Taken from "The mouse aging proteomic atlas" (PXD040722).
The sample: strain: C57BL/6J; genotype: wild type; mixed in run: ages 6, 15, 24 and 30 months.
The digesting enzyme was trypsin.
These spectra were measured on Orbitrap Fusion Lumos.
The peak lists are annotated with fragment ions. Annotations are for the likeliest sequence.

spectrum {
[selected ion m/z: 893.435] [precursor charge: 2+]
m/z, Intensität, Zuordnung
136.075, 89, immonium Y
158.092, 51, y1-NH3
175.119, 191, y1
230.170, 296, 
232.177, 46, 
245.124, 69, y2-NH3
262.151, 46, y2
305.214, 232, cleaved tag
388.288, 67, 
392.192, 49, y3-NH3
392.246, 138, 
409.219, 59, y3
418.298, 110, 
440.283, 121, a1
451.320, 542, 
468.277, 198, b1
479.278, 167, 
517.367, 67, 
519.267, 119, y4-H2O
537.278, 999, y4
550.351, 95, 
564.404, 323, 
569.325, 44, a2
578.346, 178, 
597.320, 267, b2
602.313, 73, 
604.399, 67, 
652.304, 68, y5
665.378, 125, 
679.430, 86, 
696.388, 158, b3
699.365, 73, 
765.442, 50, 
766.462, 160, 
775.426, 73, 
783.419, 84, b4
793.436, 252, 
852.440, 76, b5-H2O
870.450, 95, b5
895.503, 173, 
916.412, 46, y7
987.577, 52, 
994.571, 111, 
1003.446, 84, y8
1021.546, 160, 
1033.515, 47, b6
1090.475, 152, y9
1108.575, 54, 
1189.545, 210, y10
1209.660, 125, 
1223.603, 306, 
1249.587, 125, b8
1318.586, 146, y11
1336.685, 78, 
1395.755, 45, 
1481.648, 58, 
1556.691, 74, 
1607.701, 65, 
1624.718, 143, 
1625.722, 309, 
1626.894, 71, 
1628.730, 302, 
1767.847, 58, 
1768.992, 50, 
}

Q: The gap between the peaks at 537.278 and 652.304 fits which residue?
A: Subtraction gives 115.026, which matches the residue mass of aspartate (D) (115.027).

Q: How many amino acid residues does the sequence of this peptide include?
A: Its length is 12 residues.

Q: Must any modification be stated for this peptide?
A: Yes. On the peptide: a TMTpro tag on the N-terminus.

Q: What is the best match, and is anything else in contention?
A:
- [+304.2071]-YEVSSYTDQFSR (confidence 99%)

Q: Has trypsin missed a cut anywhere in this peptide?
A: No, none.